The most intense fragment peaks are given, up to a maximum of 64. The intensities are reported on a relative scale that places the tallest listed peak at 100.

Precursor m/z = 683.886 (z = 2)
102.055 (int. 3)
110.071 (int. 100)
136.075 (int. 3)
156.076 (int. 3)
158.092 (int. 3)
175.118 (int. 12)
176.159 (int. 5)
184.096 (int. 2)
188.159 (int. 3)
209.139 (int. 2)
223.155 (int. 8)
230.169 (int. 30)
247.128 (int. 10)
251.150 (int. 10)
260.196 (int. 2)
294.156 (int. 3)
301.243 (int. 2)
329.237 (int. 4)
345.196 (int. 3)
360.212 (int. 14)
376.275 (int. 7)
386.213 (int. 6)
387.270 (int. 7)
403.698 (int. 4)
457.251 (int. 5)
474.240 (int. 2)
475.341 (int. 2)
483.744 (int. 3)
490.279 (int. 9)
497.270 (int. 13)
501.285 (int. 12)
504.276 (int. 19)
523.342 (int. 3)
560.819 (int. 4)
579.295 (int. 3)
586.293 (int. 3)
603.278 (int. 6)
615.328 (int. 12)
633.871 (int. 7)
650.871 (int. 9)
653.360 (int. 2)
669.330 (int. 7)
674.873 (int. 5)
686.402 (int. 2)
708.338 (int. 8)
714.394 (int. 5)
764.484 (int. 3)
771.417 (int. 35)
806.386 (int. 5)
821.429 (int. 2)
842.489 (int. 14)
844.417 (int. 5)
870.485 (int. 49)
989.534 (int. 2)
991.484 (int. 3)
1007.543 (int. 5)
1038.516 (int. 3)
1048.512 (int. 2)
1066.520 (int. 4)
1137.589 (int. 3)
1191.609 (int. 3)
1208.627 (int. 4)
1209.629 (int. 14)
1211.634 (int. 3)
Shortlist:
#1 (tmt)-DEELQFK(tmt) (prob. 90%)
Modifications: a TMT 6/10/11-plex tag on the N-terminus and a TMT 6/10/11-plex tag on K7; Explained intensity: 13%; Protein's organism: Nematostella vectensis; Measured neutral mass: 1365.757 Da; Order not fixed by the main ion series: L4-Q5
Peak annotations:
102.055 (int. 3) immonium E
110.071 (int. 100) ?
136.075 (int. 3) ?
156.076 (int. 3) ?
158.092 (int. 3) ?
175.118 (int. 12) ?
176.159 (int. 5) ?
184.096 (int. 2) ?
188.159 (int. 3) ?
209.139 (int. 2) ?
223.155 (int. 8) ?
230.169 (int. 30) cleaved tag
247.128 (int. 10) ?
251.150 (int. 10) ?
260.196 (int. 2) ?
294.156 (int. 3) ?
301.243 (int. 2) ?
329.237 (int. 4) ?
345.196 (int. 3) b1
360.212 (int. 14) ?
376.275 (int. 7) y1
386.213 (int. 6) ?
387.270 (int. 7) ?
403.698 (int. 4) ?
457.251 (int. 5) ?
474.240 (int. 2) b2
475.341 (int. 2) ?
483.744 (int. 3) ?
490.279 (int. 9) ?
497.270 (int. 13) ?
501.285 (int. 12) ?
504.276 (int. 19) ?
523.342 (int. 3) y2
560.819 (int. 4) ?
579.295 (int. 3) ?
586.293 (int. 3) ?
603.278 (int. 6) b3
615.328 (int. 12) ?
633.871 (int. 7) ?
650.871 (int. 9) ?
653.360 (int. 2) ?
669.330 (int. 7) ?
674.873 (int. 5) parent-H2O²⁺
686.402 (int. 2) ?
708.338 (int. 8) ?
714.394 (int. 5) ?
764.484 (int. 3) y4
771.417 (int. 35) ?
806.386 (int. 5) ?
821.429 (int. 2) ?
842.489 (int. 14) ?
844.417 (int. 5) b5
870.485 (int. 49) ?
989.534 (int. 2) ?
991.484 (int. 3) b6
1007.543 (int. 5) ?
1038.516 (int. 3) ?
1048.512 (int. 2) ?
1066.520 (int. 4) ?
1137.589 (int. 3) ?
1191.609 (int. 3) ?
1208.627 (int. 4) ?
1209.629 (int. 14) ?
1211.634 (int. 3) ?

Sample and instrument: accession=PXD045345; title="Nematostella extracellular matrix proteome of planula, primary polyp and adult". The sample under study is from Nematostella vectensis. The protein sample was treated with trypsin for digestion. Note that the instrument was Q Exactive.